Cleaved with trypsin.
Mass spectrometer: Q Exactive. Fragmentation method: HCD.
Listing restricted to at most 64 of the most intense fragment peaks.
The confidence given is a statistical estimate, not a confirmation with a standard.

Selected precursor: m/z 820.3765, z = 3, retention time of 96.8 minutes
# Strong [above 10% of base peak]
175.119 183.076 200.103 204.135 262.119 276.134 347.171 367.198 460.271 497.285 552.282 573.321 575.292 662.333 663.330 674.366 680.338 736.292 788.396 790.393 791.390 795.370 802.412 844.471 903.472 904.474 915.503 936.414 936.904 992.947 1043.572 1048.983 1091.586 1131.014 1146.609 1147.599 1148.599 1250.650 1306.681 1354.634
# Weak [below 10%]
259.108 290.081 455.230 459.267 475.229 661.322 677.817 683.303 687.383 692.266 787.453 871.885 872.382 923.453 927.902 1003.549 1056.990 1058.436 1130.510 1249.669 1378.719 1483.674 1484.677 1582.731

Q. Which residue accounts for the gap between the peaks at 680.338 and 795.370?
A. Measured gap 115.032 versus residue mass 115.027: a match to aspartate (D).

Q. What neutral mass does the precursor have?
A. It comes to 2458.108 Da, via (m/z − 1.00728) × 3.

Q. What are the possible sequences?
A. AQFQIEC(+57.02)VESNTEKDQGQYGK, probability 0.99

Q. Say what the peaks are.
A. 183.076 = b2-17, 200.103 = b2, 204.135 = y2, 347.171 = b3, 367.198 = y3, 475.229 = b4, 552.282 = y5, 677.817 = y12^2, 680.338 = y6, 795.370 = y7, 871.885 = y15^2, 872.382 = y15^2 isotope, 923.453 = y8, 927.902 = y16-17^2, 936.414 = y16^2, 992.947 = y17^2, 1056.990 = y18^2, 1130.510 = y19^2, 1354.634 = y12, 1483.674 = y13, 1582.731 = y14

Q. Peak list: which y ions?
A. y2, y3, y5, y6, y7, y8, y12, y13, y14, y15, y16, y17, y18 and y19.

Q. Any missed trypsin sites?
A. 1, C-terminal to K14.

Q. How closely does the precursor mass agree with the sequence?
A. m/z calculated: 820.3763. Resulting error: +0.2 ppm.

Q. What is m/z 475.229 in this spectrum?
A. Peak at m/z 475.229, assigned b4: the first 4 residues (AQFQ), charge 1+.